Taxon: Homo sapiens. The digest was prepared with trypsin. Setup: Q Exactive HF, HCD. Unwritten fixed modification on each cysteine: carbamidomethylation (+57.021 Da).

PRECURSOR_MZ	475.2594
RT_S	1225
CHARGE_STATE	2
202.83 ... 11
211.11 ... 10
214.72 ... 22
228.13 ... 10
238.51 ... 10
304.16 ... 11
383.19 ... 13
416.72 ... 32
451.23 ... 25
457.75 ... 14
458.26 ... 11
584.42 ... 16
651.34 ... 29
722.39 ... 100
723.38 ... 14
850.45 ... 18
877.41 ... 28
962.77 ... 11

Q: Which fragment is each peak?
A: 211.11 [b2-NH3]; 228.13 [b2]; 304.16 [y2]; 416.72 [y6-H2O++]; 451.23 [y3]; 651.34 [y4]; 722.39 [y5]; 850.45 [y6]

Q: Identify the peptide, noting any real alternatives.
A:
1. VQAK(lac)FER [90%]

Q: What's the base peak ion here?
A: Peak m/z 722.39 -> y5: the last 5 residues (AKFER), charge 1+.

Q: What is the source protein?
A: Microtubule cross-linking factor 1 (MTCL1, Q9Y4B5), residues 1696 to 1702.

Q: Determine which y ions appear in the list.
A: y2, y3, y4, y5 and y6.